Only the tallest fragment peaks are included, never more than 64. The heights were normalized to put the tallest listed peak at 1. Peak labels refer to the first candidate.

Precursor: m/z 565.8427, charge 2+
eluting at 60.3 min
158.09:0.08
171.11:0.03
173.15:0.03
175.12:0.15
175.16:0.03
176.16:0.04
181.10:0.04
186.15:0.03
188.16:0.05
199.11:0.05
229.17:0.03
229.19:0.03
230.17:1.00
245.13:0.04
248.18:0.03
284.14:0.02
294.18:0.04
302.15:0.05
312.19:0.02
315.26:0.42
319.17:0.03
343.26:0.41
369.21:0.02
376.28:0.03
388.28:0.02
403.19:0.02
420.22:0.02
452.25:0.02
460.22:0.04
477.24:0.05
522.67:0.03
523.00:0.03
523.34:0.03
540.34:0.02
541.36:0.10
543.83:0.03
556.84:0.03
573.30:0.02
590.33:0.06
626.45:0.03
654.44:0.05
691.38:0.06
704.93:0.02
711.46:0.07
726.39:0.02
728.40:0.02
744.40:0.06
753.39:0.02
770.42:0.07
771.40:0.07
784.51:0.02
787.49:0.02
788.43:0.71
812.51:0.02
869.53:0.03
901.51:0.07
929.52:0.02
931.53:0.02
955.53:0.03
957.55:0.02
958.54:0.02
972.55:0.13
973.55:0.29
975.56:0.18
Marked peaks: 175.12 (y1) | 319.17 (y3) | 420.22 (y4) | 477.24 (y5) | 590.33 (y6) | 691.38 (y7) | 788.43 (y8) | 343.26 (b1) | 541.36 (b3) | 654.44 (b4) | 711.46 (b5) | 812.51 (b6) | 869.53 (b7) | 158.09 (y1-NH3) | 245.13 (y2-NH3) | 302.15 (y3-NH3) | 403.19 (y4-NH3) | 460.22 (y5-NH3) | 573.30 (y6-NH3) | 770.42 (y8-H2O) | 771.40 (y8-NH3) | 523.34 (b3-H2O) | 315.26 (a1) | 626.45 (a4) | 784.51 (a6) | 556.84 (precursor-H2O^2+) | 171.11 (int(LG)) | 181.10 (int(PT-H2O)) | 199.11 (int(PT)) | 294.18 (int(PTL-H2O)) | 312.19 (int(PTL)) | 369.21 (int(PTLG)) | 230.17 (tag ion)
Ranking:
#1 (tmt)-LPTLGTGSR	very strong
Chemical formula: C46[13C]4H88N13[15N]O15
Cleavages seen: 8 of 8
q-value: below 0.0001
From protein: Periaxin (Prx, O55103)
Protein's organism: Mus musculus
Precursor neutral mass: 1129.671 Da
Order taken from the database: none

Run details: The analysed material came from Mus musculus. Triton X-100 insoluble spinal cord fraction, EasyPep trypsin/Lys-C digestion, TMT labelling, pooled, high-pH reversed-phase fractionation into 8 fractions, 135 min nanoLC gradient, Orbitrap Fusion Lumos, MS2 at 50k resolution. Sample conditions: material: spinal cord, Triton X-100 insoluble fraction; extract: 0.5% Triton X-100 insoluble fraction. The protein sample was treated with trypsin for digestion. Mass spectrometer: Orbitrap Fusion Lumos.